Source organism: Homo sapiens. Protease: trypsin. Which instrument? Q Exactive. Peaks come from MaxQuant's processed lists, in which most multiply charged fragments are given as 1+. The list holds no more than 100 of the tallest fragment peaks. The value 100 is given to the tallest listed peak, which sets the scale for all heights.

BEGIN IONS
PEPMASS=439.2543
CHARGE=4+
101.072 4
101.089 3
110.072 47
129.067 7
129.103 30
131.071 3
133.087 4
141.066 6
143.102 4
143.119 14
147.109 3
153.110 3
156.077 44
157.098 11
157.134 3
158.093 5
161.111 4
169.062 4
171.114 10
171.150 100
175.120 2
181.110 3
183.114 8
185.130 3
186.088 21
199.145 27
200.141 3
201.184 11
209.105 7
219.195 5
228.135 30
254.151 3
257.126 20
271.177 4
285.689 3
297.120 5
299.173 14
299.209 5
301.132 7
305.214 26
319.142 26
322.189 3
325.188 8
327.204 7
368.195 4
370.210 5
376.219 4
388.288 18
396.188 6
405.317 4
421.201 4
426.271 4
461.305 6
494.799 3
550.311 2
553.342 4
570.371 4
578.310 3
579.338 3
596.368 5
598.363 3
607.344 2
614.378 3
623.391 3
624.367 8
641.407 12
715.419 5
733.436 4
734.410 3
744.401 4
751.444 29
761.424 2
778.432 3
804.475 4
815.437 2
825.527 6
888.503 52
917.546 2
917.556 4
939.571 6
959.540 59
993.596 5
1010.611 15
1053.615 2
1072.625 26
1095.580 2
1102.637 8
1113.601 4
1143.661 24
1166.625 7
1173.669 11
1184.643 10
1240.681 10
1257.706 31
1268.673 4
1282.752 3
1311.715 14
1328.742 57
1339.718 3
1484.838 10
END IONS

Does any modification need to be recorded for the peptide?
Yes, as follows: an iTRAQ 8-plex tag on K12.

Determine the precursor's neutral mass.
The calculation (m/z − 1.00728) × 4 returns 1752.988 Da.

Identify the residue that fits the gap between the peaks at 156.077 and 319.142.
The interval measures 163.065 and matches tyrosine (Y), residue mass 163.063.

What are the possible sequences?
VVAGVANALAHK[iTRAQ8plex]YH
Confidence: confident, 99%
Other candidates: none

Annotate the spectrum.
internal-AG-CO	101.072
immonium H	110.072
internal-AG	129.067
internal-GV-CO	129.103
internal-VA-CO	143.119
y1+	156.077
internal-GV	157.098
internal-AL-CO	157.134
internal-AN-CO	158.093
internal-VA	171.114
a2+	171.150
internal-AH-CO	181.110
internal-AL	185.130
internal-AN	186.088
b2+	199.145
internal-AH	209.105
internal-VAG	228.135
internal-ANA	257.126
internal-NAL	299.173
a4+	299.209
y2-H2O+	301.132
tag ion	305.214
y2+	319.142
internal-LAH	322.189
b4+	327.204
internal-ANAL	370.210
b5+	426.271
internal-HK[iTRAQ8plex]	570.371
internal-AHK[iTRAQ8plex]	641.407
y3-H2O+	733.436
y3-NH3+	734.410
y3+	751.444
y12++	778.432
internal-AHK[iTRAQ8plex]Y	804.475
y4+	888.503
y5+	959.540
y6+	1072.625
y7+	1143.661
y8-NH3+	1240.681
y8+	1257.706
y9-NH3+	1311.715
y9+	1328.742
y11+	1484.838

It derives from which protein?
Hemoglobin subunit delta (HBD, P02042), residues 134 to 147 (not unique: other genes encoding it, 1).

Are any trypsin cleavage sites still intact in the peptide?
Cleavage was missed after K12, for a total of 1.

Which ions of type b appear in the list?
b2, b4 and b5.

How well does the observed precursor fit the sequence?
theoretical_mz=439.2558; error=-3.5 ppm.